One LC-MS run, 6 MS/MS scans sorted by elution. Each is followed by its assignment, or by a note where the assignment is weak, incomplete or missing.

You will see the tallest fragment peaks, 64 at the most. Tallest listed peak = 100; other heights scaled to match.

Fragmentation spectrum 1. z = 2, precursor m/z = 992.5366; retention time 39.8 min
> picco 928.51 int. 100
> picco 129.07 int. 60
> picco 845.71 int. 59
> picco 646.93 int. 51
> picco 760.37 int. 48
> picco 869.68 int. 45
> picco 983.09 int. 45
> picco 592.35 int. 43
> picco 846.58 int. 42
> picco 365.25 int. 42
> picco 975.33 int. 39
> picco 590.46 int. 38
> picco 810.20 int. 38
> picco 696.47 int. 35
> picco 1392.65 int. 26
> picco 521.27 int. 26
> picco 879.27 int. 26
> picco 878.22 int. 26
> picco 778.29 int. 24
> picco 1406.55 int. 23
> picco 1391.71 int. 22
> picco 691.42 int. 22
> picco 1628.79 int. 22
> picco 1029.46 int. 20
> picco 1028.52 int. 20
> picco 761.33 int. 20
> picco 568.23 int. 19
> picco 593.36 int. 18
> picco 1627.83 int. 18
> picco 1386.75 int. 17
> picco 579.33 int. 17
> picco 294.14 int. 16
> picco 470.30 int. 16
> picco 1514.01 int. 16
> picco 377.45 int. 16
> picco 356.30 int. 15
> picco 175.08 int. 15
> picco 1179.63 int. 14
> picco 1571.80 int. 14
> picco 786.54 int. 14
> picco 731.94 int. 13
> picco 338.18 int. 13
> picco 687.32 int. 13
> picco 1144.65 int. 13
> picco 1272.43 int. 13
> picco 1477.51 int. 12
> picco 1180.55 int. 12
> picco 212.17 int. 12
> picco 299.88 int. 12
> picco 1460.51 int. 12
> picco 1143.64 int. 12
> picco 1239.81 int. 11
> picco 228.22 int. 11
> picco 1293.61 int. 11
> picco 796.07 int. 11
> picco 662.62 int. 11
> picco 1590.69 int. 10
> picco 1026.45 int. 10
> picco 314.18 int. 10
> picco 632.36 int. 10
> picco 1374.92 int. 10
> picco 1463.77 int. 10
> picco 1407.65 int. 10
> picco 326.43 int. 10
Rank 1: KVQGGGALEDSHLVAGVAFK isolated at M+1
P(correct): 99%
Elemental formula: C88H143N25O27; Calculated mass: 1982.0585 Da; Bonds covered: 12 of 19; Order not fixed by the main ion series: K1-V2, G6-E9, S11-H12, F19-K20
Explained peaks: 129.07 -> y1-H2O, 845.71 -> b18^2, 646.93 -> b13^2, 760.37 -> b16^2, 869.68 -> y18-H2O^2, 983.09 -> prec-H2O^2, 592.35 -> y6, 365.25 -> y3, 590.46 -> b12^2, 810.20 -> b17^2, 696.47 -> b14^2, 521.27 -> y5, 1391.71 -> b14, 691.42 -> y7, 1628.79 -> y17 isotope, 1028.52 -> y10, 593.36 -> y6 isotope, 1627.83 -> y17, 294.14 -> y2, 470.30 -> b5, 356.30 -> b3, 1179.63 -> b12, 731.94 -> b15^2, 338.18 -> b3-H2O, 1180.55 -> b12 isotope, 1143.64 -> y11, 228.22 -> b2

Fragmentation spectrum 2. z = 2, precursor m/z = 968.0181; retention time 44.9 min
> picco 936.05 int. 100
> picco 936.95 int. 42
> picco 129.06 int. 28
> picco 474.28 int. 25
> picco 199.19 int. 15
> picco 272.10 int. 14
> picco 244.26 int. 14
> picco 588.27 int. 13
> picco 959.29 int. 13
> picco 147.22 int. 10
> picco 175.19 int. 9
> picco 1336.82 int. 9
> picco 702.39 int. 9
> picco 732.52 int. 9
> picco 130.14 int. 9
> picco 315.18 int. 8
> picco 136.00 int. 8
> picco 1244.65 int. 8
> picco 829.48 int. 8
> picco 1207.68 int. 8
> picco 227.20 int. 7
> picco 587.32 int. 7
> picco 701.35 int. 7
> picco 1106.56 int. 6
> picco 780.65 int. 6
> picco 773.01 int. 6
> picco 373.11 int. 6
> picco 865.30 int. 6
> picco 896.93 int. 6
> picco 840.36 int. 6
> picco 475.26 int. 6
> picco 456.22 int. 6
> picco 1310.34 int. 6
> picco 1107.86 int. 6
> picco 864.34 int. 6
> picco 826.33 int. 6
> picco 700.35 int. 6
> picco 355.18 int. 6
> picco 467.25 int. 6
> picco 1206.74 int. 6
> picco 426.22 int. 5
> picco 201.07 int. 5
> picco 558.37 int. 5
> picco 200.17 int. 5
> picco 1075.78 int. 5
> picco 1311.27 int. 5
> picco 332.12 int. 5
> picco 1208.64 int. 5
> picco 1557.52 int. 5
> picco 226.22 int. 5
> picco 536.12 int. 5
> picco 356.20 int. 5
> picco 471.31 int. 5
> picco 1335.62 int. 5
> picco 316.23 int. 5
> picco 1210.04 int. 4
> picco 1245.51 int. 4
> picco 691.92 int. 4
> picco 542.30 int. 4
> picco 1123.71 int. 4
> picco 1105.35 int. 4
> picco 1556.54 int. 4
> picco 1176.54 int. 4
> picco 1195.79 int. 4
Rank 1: LIEDKETLQYLQQNAK isolated at M+1
P(correct): 99%
Elemental formula: C85H140N22O29; Calculated mass: 1933.0157 Da; Bonds covered: 10 of 15; Order not fixed by the main ion series: E3-D4, L8-Q9, N14-A15
Explained peaks: 129.06 -> y1-H2O, 199.19 -> a2, 588.27 -> y5, 147.22 -> y1, 732.52 -> y12^2, 315.18 -> y3-NH3, 136.00 -> imm. Y, 829.48 -> b7, 227.20 -> b2, 701.35 -> y6, 864.34 -> y7, 700.35 -> a6, 1206.74 -> y10, 201.07 -> y2-NH3, 332.12 -> y3, 471.31 -> b4, 1335.62 -> y11

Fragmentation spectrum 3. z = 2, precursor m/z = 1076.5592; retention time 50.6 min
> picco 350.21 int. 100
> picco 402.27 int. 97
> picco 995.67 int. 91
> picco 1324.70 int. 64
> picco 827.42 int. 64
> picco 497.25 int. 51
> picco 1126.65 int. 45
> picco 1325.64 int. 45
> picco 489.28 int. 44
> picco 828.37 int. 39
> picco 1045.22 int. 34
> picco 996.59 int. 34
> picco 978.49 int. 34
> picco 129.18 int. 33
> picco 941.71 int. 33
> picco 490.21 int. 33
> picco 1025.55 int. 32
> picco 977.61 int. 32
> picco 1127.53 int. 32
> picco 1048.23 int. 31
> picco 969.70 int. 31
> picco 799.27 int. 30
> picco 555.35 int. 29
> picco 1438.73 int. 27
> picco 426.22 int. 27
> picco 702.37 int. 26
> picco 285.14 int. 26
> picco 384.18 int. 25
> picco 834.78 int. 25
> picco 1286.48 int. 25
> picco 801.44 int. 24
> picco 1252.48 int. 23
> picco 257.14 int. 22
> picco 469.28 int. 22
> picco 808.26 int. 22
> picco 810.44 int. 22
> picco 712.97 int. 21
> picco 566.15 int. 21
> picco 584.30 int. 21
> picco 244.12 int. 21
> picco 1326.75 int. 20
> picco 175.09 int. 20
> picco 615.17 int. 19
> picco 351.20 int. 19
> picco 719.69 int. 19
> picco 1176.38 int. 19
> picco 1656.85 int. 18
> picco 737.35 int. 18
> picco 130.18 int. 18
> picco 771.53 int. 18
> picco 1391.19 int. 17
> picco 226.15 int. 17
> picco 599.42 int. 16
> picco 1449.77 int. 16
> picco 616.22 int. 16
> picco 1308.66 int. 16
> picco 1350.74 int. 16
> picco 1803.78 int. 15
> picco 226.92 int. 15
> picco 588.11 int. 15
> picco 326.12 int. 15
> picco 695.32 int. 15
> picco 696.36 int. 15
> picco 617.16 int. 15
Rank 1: VLHFSENPTPVEVNVSPGTK isolated at M+1
P(correct): 99%
Elemental formula: C96H151N25O31; Calculated mass: 2150.1008 Da; Bonds covered: 10 of 19; Order not fixed by the main ion series: V1-H3, P8-T9, P10-E12, N14-V15, P17-K20
Explained peaks: 350.21 -> b3, 402.27 -> y4, 1324.70 -> y13, 827.42 -> b7, 497.25 -> b4, 1126.65 -> y11, 1325.64 -> y13 isotope, 489.28 -> y5, 828.37 -> b7 isotope, 129.18 -> y1-H2O, 1025.55 -> b9, 1127.53 -> y11 isotope, 1438.73 -> y14, 702.37 -> y7, 384.18 -> y4-H2O, 801.44 -> y8, 469.28 -> a4, 810.44 -> b7-NH3, 584.30 -> b5, 351.20 -> b3 isotope, 1449.77 -> b13, 1350.74 -> b12, 695.32 -> b6-H2O

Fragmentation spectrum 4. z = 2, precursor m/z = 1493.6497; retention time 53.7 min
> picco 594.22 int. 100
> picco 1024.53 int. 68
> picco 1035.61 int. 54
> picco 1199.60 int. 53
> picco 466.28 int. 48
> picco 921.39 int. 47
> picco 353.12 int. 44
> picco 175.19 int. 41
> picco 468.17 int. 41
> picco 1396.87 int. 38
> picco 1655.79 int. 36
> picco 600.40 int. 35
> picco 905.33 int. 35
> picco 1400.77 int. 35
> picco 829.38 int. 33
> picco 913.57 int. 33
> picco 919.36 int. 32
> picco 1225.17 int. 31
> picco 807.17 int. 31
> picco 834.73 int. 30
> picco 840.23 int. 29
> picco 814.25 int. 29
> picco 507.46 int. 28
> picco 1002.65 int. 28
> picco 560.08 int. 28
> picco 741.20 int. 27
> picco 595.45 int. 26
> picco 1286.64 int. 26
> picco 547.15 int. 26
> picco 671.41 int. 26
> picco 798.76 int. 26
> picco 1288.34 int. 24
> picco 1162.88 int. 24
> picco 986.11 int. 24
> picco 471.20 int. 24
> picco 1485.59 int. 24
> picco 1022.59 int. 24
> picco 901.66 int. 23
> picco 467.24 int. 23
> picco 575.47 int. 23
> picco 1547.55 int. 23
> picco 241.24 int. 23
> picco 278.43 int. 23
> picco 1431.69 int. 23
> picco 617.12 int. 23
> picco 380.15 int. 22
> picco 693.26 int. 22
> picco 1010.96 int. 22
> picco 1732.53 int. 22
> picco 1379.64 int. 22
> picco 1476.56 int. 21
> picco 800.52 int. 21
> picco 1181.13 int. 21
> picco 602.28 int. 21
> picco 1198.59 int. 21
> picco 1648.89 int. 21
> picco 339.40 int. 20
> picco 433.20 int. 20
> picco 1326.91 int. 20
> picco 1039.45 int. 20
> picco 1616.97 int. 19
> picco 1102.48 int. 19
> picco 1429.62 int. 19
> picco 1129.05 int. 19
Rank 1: SQNGFGAQNYNGNSFNSYNNNVQSGFR isolated at M+1
P(correct): 40%
Other candidates: SQNGFGAQNYNGNSFNSYN(+0.98)NNVQSGFR (prob. 15%); SQN(+0.98)GFGAQNYNGNSFNSYNNNVQSGFR (prob. 15%); SQNGFGAQN(+0.98)YNGNSFNSYNNNVQSGFR (prob. 10%)
Deamidation and a 13C precursor both add about 1 Da.
Explained peaks (best match): 594.22 -> y5, 1035.61 -> y9, 466.28 -> y4, 921.39 -> y8, 175.19 -> y1, 807.17 -> y7, 1162.88 -> y20^2, 693.26 -> y6, 1198.59 -> y10, 1039.45 -> a10

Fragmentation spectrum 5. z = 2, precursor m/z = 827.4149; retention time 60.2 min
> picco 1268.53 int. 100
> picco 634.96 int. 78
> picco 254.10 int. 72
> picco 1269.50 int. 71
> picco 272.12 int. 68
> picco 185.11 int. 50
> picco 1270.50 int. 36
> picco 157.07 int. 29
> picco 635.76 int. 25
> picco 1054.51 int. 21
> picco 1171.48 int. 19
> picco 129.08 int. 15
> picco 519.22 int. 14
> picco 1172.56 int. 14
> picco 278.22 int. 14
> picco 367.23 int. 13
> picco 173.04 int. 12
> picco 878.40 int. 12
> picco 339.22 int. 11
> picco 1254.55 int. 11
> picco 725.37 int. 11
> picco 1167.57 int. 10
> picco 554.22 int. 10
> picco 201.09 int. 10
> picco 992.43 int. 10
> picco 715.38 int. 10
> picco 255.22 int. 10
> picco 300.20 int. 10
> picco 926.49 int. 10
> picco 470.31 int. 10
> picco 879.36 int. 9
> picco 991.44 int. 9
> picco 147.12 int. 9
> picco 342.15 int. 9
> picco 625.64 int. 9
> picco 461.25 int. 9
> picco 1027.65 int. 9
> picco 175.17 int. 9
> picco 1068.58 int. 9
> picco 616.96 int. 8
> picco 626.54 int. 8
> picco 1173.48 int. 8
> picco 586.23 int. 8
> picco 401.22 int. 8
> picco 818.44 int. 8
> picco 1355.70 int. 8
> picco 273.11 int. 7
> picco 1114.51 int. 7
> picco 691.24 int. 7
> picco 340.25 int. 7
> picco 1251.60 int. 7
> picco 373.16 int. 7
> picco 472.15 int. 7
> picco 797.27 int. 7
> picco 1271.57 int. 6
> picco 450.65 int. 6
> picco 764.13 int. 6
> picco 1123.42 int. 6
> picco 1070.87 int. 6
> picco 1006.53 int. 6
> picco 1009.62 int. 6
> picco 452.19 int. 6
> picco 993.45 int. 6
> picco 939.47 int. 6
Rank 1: ALSLPGSTENEYIMK isolated at M+1
P(correct): 99%
Elemental formula: C72H117N17O25S; Calculated mass: 1651.8127 Da; Bonds covered: 10 of 14; Order not fixed by the main ion series: A1-L2, S7-T8, N10-E11, Y12-I13
Explained peaks: 1268.53 -> y11, 634.96 -> y11^2, 254.10 -> b3-H2O, 1269.50 -> y11 isotope, 272.12 -> b3, 185.11 -> b2, 157.07 -> a2, 1171.48 -> y10, 129.08 -> y1-H2O, 1172.56 -> y10 isotope, 278.22 -> y2, 367.23 -> b4-H2O, 554.22 -> y4, 926.49 -> y7, 147.12 -> y1, 586.23 -> y10^2, 1114.51 -> y9, 691.24 -> y12^2, 1251.60 -> y11-NH3, 373.16 -> y3-H2O, 797.27 -> y6

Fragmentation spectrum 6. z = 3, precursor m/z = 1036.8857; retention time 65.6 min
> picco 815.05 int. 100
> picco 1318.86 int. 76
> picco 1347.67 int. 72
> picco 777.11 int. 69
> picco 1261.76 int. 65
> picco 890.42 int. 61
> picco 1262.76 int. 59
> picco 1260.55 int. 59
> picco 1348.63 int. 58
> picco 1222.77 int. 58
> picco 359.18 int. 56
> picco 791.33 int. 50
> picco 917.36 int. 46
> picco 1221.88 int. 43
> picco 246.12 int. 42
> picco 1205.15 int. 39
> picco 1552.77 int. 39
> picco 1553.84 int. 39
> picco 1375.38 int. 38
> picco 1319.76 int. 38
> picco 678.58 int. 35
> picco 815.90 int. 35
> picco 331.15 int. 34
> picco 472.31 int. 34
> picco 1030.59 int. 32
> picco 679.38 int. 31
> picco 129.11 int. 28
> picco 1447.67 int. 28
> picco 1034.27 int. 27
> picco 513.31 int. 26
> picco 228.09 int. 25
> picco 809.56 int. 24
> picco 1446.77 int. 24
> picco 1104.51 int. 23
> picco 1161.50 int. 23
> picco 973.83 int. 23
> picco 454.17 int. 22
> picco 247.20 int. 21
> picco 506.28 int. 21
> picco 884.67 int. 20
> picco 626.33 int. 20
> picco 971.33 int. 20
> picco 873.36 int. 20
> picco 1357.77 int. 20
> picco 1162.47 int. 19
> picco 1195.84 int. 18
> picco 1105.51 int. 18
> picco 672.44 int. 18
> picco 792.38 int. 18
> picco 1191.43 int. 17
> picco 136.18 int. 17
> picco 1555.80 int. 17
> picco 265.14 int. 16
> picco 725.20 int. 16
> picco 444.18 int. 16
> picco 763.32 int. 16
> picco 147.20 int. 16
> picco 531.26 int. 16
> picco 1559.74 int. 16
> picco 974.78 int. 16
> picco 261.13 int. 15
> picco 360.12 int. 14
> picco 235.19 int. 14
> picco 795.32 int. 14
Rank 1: STGLILDSGSTHTTAIPVHDGYVLQQGIVK isolated at M+1
P(correct): 90%
Elemental formula: C137H223N37O45; Calculated mass: 3106.6299 Da; Bonds covered: 7 of 29; Order not fixed by the main ion series: S1-T2, G3-I5, L6-I16, P17-D20, G21-Y22, V23-L24, Q25-V29
Explained peaks: 1318.86 -> y25^2, 777.11 -> y14^2, 359.18 -> b4 or y3, 917.36 -> y26^3 or b27^3, 246.12 -> y2 or b3, 1552.77 -> y14, 1553.84 -> y14 isotope, 1375.38 -> y26^2 or b27^2, 472.31 -> b5, 129.11 -> y1-H2O, 228.09 -> b3-H2O or y2-H2O, 1104.51 -> y10, 973.83 -> y28^3, 454.17 -> b5-H2O, 884.67 -> y8, 1195.84 -> y23-H2O^2, 1105.51 -> y10 isotope, 672.44 -> y6, 136.18 -> imm. Y, 1555.80 -> b16, 147.20 -> y1

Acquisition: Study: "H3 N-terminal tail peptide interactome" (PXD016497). The material is from Xenopus laevis. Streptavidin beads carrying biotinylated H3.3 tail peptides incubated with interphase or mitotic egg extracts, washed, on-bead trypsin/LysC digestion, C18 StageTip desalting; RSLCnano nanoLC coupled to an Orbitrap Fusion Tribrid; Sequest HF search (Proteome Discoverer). Experimental condition: material: egg extract; extract: biotinylated H3.3 N-terminal tail peptide pull-down, streptavidin beads. Enzyme: trypsin. MS2 fragmentation method: HCD. Low-resolution MS/MS; allow 0.5 m/z on fragment masses.